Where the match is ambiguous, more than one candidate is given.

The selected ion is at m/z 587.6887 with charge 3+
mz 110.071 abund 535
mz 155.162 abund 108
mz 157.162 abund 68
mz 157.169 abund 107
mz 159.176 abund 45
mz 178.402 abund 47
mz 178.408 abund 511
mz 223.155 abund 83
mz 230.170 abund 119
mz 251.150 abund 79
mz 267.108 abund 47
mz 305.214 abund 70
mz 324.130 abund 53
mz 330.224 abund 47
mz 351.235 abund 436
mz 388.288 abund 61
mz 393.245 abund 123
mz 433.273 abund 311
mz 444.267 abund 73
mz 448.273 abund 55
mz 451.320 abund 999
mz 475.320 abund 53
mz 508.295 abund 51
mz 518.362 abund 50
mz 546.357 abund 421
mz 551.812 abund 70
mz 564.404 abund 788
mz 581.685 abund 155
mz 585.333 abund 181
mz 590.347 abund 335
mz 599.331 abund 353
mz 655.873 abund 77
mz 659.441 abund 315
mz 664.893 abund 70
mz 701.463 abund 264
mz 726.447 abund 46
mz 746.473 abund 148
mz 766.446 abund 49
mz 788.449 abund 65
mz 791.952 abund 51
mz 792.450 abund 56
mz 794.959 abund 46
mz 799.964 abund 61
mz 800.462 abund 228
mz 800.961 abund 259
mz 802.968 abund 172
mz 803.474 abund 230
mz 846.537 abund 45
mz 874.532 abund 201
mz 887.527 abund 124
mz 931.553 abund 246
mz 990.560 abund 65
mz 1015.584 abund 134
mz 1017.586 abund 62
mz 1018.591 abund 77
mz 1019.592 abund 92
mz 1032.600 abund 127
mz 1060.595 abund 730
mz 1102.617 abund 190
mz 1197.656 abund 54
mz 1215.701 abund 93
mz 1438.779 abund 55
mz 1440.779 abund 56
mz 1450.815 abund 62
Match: [TMTpro]-QLLSGAGEHLK[TMTpro] (confidence 0.99)
Molecular formula: C66[13C]14H135N17[15N]4O22; Calculated mass: 1760.0442 Da; Mass error: +0.1 ppm; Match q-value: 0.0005; Protein match: Myosin-10 (MYH10, P35580); Protein positions: 286-296; Neutral mass: 1760.044 Da
Marked peaks:
- Imm-H, 110.071
- int HL-CO, 223.155
- int HL, 251.150
- int EH, 267.108
- whole tag, 305.214
- int GEH, 324.130
- y3++, 351.235
- b1, 433.273
- y5++, 444.267
- y1, 451.320
- y7++, 508.295
- a2, 518.362
- b2, 546.357
- y8++, 551.812
- y2, 564.404
- precursor-H2O+++, 581.685
- b9++, 599.331
- b10++, 655.873
- b3, 659.441
- y10++, 664.893
- y3, 701.463
- b4, 746.473
- a6, 846.537
- b6, 874.532
- y5, 887.527
- b7, 931.553
- y7, 1015.584
- a8, 1032.600
- b8, 1060.595
- y8, 1102.617
- b9, 1197.656
- y9, 1215.701

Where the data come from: The biological material was derived from Homo sapiens. The proteins underwent trypsin digestion. These are HCD spectra acquired on Orbitrap Fusion Lumos.